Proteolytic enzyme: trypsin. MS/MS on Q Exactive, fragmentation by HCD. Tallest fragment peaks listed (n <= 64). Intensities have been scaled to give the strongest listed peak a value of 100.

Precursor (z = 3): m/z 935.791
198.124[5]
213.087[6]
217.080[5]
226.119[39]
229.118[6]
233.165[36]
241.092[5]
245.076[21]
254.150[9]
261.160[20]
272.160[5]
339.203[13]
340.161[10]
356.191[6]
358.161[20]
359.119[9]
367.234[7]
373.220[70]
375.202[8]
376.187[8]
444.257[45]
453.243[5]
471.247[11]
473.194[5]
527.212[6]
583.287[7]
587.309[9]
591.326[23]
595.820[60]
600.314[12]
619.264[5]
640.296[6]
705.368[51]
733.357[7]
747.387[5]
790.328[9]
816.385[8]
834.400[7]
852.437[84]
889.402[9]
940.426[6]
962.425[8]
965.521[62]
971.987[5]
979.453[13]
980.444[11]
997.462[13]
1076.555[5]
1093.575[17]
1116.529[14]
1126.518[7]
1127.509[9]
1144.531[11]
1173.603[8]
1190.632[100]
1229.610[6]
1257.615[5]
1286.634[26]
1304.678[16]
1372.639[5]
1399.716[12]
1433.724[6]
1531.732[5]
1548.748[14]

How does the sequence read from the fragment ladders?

The uncharged mass of the precursor at m/z 935.791 (3+) is 2804.351 Da.

The y ions, taken from the C-terminus, build up from water plus a proton (19.018):
y(n) 373.220: +354.202 = a gap of unknown composition
y(n) 444.257: +71.037 = A
y(n) 591.326: +147.069 = F
y(n) 705.368: +114.042 = N
y(n) 852.437: +147.069 = F
y(n) 965.521: +113.084 = L/I
y(n) 1093.575: +128.054 = Q
y(n) 1190.632: +97.057 = P
y(n) 1304.678: +114.046 = N
y(n) 1433.724: +129.046 = E
y(n) 1548.748: +115.024 = D
What is left from the last y ion to MH+: 1256.61 = a gap of unknown composition

The b series is read from the N-terminus and starts from a proton (1.007):
b2 261.160: +260.153 = a gap that fits F + L/I (order open)
b3 375.202: +114.042 = N
b(n) 733.357: +358.155 = a gap of unknown composition
b(n) 834.400: +101.043 = T
b(n) 997.462: +163.062 = Y
b(n) 1144.531: +147.069 = F
b(n) 1257.615: +113.084 = L/I
b(n) 1372.639: +115.024 = D

The steps fix {260.153}N{358.155}TYFLDENPQLFNFA{354.202}, where a mass stands for residues that they leave open. L stands for leucine or isoleucine, which have the same mass.

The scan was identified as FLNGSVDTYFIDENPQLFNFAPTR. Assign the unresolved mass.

260.153: FL, 260.152 by calculation
358.155: GSVD, 358.149 by calculation
354.202: PTR, 354.202 by calculation
Its calculated mass is 2804.345 Da, and the precursor gives 2804.351.

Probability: 99%
Marked peaks: {"y10": 1190.632, "y7": 852.437, "y3": 373.220, "y8": 965.521, "y10(2+)": 595.820, "y6": 705.368, "y4": 444.257, "PQ internal": 226.119, "a2": 233.165, "y5": 591.326, "DE internal": 245.076, "IDE internal": 358.161, "b2": 261.160, "y9": 1093.575, "y11": 1304.678, "y13": 1548.748, "b9-H2O": 979.453, "PQL internal": 339.203, "b9": 997.462, "b6-H2O": 600.314, "b10": 1144.531, "b9-NH3": 980.444, "NPQ internal": 340.161, "y10-NH3(2+)": 587.309, "b10-NH3": 1127.509, "DEN internal": 359.119, "b3": 375.202, "FID internal": 376.187, "y10-NH3": 1173.603, "b8-H2O": 816.385, "b8": 834.400, "b10-H2O": 1126.518, "b7": 733.357, "y3-NH3": 356.191, "ID internal": 229.118, "y12": 1433.724, "DTYF internal": 527.212, "DT internal": 217.080, "NPQL internal": 453.243, "y9-NH3": 1076.555, "PQLFNF internal": 747.387, "PQ-CO internal": 198.124, "b11": 1257.615, "b12": 1372.639}